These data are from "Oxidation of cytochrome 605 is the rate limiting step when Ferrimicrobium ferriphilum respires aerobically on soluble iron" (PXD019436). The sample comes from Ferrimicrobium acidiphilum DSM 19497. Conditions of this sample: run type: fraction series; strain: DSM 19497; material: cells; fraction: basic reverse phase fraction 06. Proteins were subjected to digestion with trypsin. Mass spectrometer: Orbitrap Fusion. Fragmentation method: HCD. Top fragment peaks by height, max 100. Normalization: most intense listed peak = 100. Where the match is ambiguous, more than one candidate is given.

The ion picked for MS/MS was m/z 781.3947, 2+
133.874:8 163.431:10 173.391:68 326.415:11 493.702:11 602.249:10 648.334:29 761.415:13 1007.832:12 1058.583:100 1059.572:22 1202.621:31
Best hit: GQSSGSPSLISSTTPR [highly likely, 90%]
Modifications: none
Molecular formula: C63H108N20O26
Precursor error: +0.3 ppm
Share of listed intensity explained: 53%
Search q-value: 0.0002
Neutral mass: 1560.775 Da
Order not fixed by the main ion series: G1-S4, G5-S6, P7-L9, S11-R16
Interpreted peaks:
648.334,y6
761.415,y7 +I
1058.583,y10 +PSL
1202.621,y12 +GS